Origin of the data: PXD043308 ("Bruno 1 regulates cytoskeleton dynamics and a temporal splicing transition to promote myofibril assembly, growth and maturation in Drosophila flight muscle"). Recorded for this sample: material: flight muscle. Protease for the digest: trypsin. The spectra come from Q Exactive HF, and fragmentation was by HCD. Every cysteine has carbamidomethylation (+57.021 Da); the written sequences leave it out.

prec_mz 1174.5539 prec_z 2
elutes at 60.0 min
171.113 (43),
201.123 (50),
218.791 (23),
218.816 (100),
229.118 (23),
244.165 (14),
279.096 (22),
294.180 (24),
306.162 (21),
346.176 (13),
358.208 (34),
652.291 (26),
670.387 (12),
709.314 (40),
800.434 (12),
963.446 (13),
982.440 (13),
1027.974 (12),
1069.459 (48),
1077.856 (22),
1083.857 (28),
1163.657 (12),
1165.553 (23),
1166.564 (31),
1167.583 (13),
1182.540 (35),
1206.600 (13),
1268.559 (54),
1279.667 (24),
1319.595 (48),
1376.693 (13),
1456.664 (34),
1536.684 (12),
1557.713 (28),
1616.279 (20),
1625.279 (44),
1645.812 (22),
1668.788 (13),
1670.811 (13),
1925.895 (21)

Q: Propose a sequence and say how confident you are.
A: LSYWQLTHHLSCLGGGDEFK
Est. probability: 0.90

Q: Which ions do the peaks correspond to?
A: 171.11 [int. LG], 201.12 [b2], 294.18 [y2], 346.18 [b3-H2O], 652.29 [y6], 709.31 [y7], 963.45 [b17 2+], 982.44 [y9], 1027.97 [b18 2+], 1069.46 [y10], 1165.55 [parent-H2O 2+], 1166.56 [b9], 1182.54 [y11], 1279.67 [b10], 1319.60 [y12], 1456.66 [y13], 1557.71 [y14], 1670.81 [y15], 1925.90 [b17]

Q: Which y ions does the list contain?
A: y2, y6, y7, y9, y10, y11, y12, y13, y14 and y15.

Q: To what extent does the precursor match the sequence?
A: We calculate m/z 1174.5601, so the error is -5.2 ppm.

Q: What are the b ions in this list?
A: b2, b9, b10, b17 and b18.